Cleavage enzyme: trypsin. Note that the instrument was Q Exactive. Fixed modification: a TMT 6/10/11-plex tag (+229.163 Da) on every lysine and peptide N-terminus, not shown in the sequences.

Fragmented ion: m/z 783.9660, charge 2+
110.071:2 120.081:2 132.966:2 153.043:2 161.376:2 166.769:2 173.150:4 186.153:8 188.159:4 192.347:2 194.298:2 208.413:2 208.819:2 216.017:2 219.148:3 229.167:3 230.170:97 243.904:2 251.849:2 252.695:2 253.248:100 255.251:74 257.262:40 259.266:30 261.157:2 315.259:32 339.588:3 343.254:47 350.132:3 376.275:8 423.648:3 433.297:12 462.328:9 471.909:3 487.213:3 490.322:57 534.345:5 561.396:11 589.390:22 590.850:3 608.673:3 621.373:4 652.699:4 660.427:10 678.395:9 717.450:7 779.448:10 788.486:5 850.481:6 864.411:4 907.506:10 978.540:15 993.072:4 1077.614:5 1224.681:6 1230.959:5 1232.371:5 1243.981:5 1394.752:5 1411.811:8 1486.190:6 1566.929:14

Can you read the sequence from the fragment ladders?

The precursor has m/z 783.9660 and charge 2+, which gives a neutral mass of 1565.917 Da.

Starting from water plus a proton (19.018), the y series reads from the C-terminus:
y1 376.275: +357.257 = K(+229.16)
y2 433.297: +57.022 = G
y3 534.345: +101.048 = T
y4 621.373: +87.028 = S
y5 678.395: +57.022 = G
y6 779.448: +101.053 = T
y7 850.481: +71.033 = A
y8 907.506: +57.025 = G
y9 978.540: +71.034 = A
y10 1077.614: +99.074 = V
y11 1224.681: +147.067 = F
Gap between the last y ion and the whole peptide (MH+): 342.24 = L/I with the terminal +229.16

Reading the b ions from the N-terminus, with a proton (1.007) as the start:
b1 343.254: +342.247 = L/I with the terminal +229.16
b2 490.322: +147.068 = F
b3 589.390: +99.068 = V
b4 660.427: +71.037 = A
b5 717.450: +57.023 = G
b6 788.486: +71.036 = A

The peptide assignment is IFVAGATGSTGK, for which the calculated mass is 1565.918 Da. Telling L from I takes more than these masses.

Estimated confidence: 99%
Fragment ions: whole tag at 230.17, b2 at 490.32, b1 at 343.25, a1 at 315.26, b3 at 589.39, y9 at 978.54, p at 1566.93, y2 at 433.30, a3 at 561.40, y6 at 779.45, b4 at 660.43, y8 at 907.51, y5 at 678.40, a2 at 462.33, y1 at 376.28, b5 at 717.45, y7 at 850.48, y11 at 1224.68, y10 at 1077.61, y3 at 534.35, b6 at 788.49, y4 at 621.37, immonium F at 120.08